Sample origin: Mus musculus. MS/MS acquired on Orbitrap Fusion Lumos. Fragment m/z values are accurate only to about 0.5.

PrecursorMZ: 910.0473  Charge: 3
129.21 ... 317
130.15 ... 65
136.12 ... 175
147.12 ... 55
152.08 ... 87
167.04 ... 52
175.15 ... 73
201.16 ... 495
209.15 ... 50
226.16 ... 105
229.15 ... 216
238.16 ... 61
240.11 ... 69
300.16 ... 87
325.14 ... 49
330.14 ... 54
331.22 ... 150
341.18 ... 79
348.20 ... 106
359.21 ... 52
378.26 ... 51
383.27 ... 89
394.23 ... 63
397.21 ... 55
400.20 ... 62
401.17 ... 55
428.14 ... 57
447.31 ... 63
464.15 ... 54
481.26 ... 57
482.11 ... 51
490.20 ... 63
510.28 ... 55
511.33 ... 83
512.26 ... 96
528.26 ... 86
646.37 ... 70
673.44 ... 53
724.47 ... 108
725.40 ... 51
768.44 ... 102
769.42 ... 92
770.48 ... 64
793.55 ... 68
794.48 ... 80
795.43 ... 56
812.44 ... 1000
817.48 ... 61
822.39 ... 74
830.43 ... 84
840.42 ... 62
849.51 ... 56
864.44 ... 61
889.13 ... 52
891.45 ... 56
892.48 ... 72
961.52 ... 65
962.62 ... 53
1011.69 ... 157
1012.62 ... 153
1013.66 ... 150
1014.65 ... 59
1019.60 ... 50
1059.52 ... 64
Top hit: DIATEKPGS[Phospho]PVKST[Phospho]PAS[Phospho]PVQS[Phospho]PSK (45%) or DIATEKPGSPVKS[Phospho]T[Phospho]PAS[Phospho]PVQS[Phospho]PSK (25%) or DIATEKPGS[Phospho]PVKS[Phospho]TPAS[Phospho]PVQS[Phospho]PSK (25%)
Taxon: Mus musculus
Marked peaks for the first candidate:
147.12: y1
331.22: y3
822.39: y7
229.15: b2
300.16: b3
378.26: b7^2+
812.44: b8
129.21: y1-H2O
400.20: y4-H3PO4
528.26: y5-H3PO4
724.47: y7-H3PO4
891.45: y8-H3PO4
1059.52: y10-H3PO4
768.44: y13-H2O^2+
383.27: b4-H2O
512.26: b5-H2O
961.52: b9-H2O
201.16: a2